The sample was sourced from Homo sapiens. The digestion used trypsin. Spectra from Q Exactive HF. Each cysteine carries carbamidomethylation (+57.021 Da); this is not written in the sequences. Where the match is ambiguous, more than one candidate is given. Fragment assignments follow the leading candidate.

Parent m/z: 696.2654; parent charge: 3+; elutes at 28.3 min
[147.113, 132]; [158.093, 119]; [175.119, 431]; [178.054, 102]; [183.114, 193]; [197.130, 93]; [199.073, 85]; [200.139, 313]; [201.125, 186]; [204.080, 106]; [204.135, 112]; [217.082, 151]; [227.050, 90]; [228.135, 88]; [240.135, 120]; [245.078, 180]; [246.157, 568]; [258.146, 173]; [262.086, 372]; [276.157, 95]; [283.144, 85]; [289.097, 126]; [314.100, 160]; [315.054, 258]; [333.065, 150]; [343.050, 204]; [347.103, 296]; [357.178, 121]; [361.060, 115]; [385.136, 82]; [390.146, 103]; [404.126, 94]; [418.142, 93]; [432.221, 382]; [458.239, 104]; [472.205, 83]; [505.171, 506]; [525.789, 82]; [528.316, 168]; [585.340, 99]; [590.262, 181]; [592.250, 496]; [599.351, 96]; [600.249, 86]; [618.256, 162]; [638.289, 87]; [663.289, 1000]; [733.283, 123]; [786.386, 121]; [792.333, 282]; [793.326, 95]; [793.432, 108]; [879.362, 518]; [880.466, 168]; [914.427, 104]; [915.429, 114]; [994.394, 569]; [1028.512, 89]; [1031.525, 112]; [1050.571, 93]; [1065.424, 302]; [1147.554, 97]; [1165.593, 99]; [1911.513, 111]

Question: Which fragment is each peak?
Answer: y1-NH3+ 158.093; y1+ 175.119; SE-H2O internal 199.073; SE internal 217.082; DE internal 245.078; y2+ 246.157; b2+ 262.086; CQ internal 289.097; CAD internal 347.103; QDI internal 357.178; b3+ 390.146; CQD internal 404.126; EACG internal 418.142; y4+ 432.221; QDID internal 472.205; b4+ 505.171; a5+ 590.262; y5+ 592.250; b5-H2O+ 600.249; b5+ 618.256; y6+ 663.289; b6+ 733.283; y7+ 792.333; y8+ 879.362; y9+ 994.394; y10+ 1065.424

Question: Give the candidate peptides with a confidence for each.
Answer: TCQDIDECADSEACGEAR
Conf.: confident

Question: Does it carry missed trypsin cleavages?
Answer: No missed sites.

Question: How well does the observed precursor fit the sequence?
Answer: Theory gives m/z 696.2631; the error is then +3.3 ppm.

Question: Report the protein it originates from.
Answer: Growth arrest-specific protein 6 (GAS6, Q14393), residues 194 to 211.